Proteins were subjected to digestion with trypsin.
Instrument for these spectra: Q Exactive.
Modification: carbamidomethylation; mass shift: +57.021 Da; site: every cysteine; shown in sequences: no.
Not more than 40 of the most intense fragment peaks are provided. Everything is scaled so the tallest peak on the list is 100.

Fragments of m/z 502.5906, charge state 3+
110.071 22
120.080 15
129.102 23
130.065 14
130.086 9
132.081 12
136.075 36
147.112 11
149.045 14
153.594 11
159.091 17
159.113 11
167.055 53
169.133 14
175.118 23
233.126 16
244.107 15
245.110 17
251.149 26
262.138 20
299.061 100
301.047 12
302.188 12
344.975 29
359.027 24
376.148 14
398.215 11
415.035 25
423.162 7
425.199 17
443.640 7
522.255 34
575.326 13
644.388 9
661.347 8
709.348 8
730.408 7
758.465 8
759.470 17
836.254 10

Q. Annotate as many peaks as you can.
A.
mz,ion
147.112,y1 +K
262.138,y2 +D
425.199,y3 +Y
522.255,y4 +P
251.149,b2 +LH
398.215,b3 +F
129.102,y1-H2O
130.086,y1-NH3
245.110,y2-NH3
376.148,int PYD
110.071,imm. H
120.080,imm. F
136.075,imm. Y

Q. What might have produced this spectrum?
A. LHFELSASVPYDK (confidence 99%)

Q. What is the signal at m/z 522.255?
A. It is y4 at m/z 522.255: the last 4 residues (PYDK), charge 1+.